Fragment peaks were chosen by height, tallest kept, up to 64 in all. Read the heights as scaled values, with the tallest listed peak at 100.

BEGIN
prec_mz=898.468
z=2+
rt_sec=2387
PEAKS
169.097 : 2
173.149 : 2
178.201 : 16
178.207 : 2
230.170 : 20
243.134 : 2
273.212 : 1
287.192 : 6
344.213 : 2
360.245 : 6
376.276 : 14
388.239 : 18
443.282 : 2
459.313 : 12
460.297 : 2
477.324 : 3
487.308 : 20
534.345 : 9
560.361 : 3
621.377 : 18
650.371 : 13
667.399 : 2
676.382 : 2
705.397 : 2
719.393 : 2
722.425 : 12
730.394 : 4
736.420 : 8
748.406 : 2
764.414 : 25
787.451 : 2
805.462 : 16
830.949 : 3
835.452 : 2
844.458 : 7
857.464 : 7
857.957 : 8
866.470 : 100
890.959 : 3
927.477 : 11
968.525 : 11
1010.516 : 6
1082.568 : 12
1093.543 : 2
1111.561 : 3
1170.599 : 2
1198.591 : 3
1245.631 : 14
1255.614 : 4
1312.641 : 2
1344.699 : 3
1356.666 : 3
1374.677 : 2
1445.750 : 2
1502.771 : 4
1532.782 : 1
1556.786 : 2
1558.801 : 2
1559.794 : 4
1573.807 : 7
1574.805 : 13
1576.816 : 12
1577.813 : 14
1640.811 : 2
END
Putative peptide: (tmt)-GTVYNYM(ox)TSGTK(tmt)
Confidence: almost certain
PTMs: a TMT 6/10/11-plex tag on the N-terminus, oxidation on M7 and a TMT 6/10/11-plex tag on K12; Neutral mass: 1794.921 Da; Residues the ladder does not order: none
Annotation:
  376.276 y1+ +K(tmt)
  477.324 y2+ +T
  534.345 y3+ +G
  621.377 y4+ +S
  722.425 y5+ +T
  287.192 b1+ +(tmt)-G
  388.239 b2+ +T
  487.308 b3+ +V
  650.371 b4+ +Y
  764.414 b5+ +N
  927.477 b6+ +Y
  460.297 y2-NH3+
  705.397 y5-NH3+
  805.462 y6-CH4SO+
  968.525 y7-CH4SO+
  1082.568 y8-CH4SO+
  1245.631 y9-CH4SO+
  1344.699 y10-CH4SO+
  1445.750 y11-CH4SO+
  1010.516 b7-CH4SO+
  1111.561 b8-CH4SO+
  1198.591 b9-CH4SO+
  1255.614 b10-CH4SO+
  1356.666 b11-CH4SO+
  360.245 a2+
  459.313 a3+
  736.420 a5+
  866.470 prec-CH4SO++
  230.170 intact tag

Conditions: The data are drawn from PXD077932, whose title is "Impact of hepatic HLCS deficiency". Sample: Mus musculus. Sample conditions: run type: fraction series; material: liver; genotype: Hlcs floxed; time: 24 h fasted; tmt mix: eGFP-injected control and iCre-injected Hlcs liver knockout; fraction: 4. Proteins were subjected to digestion with trypsin. The instrument in this experiment was Orbitrap Fusion Lumos; ions were fragmented by HCD.